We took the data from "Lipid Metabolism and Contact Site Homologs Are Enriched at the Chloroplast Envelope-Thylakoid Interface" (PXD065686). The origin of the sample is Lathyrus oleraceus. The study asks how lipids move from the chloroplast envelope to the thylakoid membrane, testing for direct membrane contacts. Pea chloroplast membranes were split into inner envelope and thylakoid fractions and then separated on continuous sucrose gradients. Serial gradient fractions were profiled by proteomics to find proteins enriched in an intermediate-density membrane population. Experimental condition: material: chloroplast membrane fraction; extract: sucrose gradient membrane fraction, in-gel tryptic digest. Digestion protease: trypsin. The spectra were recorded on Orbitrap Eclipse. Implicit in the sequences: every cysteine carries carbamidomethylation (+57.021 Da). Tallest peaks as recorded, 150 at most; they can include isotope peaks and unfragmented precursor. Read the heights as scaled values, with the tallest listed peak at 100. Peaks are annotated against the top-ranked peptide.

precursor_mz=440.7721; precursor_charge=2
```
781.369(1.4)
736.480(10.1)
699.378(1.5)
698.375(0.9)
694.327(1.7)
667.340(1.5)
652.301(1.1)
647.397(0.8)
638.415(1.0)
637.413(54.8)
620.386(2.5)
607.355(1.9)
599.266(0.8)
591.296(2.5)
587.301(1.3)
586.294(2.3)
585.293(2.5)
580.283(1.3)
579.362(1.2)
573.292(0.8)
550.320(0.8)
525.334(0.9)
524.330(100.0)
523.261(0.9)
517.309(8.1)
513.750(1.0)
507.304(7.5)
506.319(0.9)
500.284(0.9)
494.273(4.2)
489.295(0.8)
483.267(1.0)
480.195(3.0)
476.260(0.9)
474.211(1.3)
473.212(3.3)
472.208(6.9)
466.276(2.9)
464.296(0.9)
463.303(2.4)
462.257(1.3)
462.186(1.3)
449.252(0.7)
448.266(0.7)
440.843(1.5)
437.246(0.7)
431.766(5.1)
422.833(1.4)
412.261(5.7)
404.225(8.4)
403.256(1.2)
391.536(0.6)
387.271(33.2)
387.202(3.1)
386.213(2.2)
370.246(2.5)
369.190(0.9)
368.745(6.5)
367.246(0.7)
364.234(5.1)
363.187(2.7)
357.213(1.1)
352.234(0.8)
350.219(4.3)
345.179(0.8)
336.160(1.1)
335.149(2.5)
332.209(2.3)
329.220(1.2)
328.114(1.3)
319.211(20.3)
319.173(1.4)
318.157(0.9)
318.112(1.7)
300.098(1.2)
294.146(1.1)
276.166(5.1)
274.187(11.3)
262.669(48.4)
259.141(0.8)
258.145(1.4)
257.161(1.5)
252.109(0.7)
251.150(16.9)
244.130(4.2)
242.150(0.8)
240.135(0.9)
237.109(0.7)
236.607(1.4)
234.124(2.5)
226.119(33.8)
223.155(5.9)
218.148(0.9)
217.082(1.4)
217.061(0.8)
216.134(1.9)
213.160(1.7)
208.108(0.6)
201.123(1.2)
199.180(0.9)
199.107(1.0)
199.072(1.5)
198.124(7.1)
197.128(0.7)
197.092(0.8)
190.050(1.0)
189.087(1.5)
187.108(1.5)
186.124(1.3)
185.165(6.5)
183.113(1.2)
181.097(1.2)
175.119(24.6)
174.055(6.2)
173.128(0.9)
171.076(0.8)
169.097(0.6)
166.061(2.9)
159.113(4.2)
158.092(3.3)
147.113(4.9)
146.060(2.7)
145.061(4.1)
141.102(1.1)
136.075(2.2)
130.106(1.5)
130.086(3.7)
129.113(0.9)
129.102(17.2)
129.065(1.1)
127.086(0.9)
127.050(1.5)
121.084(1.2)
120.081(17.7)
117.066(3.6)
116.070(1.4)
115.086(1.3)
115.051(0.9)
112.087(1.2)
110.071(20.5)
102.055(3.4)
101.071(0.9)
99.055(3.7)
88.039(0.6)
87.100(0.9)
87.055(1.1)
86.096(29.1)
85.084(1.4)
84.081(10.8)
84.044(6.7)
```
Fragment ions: 86.096 immonium L/I, 87.100 immonium L/I M+1, 110.071 immonium H, 112.087 immonium R-NH3, 117.066 a2, 127.050 b2-H2O, 129.113 immonium R, 145.061 b2, 158.092 y1-NH3, 159.113 int. SV-CO, 169.097 int. SV-H2O, 175.119 y1, 185.165 int. VI-CO, 187.108 int. SV, 213.160 int. VI, 216.134 a3, 223.155 int. IH-CO, 226.119 b3-H2O, 244.130 b3, 251.150 int. IH, 257.161 y2-NH3, 262.669 y4(2+), 274.187 y2, 319.211 y5(2+), 329.220 a4, 350.219 int. VIH, 357.213 b4, 364.234 int. IHL, 368.745 y6(2+), 370.246 y3-NH3, 387.271 y3, 403.256 y7-H2O(2+), 412.261 y7(2+), 431.766 precursor-H2O(2+), 463.303 int. VIHL, 466.276 a5, 476.260 b5-H2O, 494.273 b5, 506.319 y4-H2O, 507.304 y4-NH3, 524.330 y4, 525.334 y4 M+1, 579.362 a6, 607.355 b6, 620.386 y5-NH3, 637.413 y5, 638.415 y5 M+1, 736.480 y6
Matches:
  GSVIHLVR [99%]
PTMs: none
Monoisotopic mass: 879.5290 Da
Matched intensity: 69%
Protein match: Chalcone isomerase domain-containing protein (KIW84_032202, A0A9D4XV48)
Protein positions: 219-226
Precursor neutral mass: 879.530 Da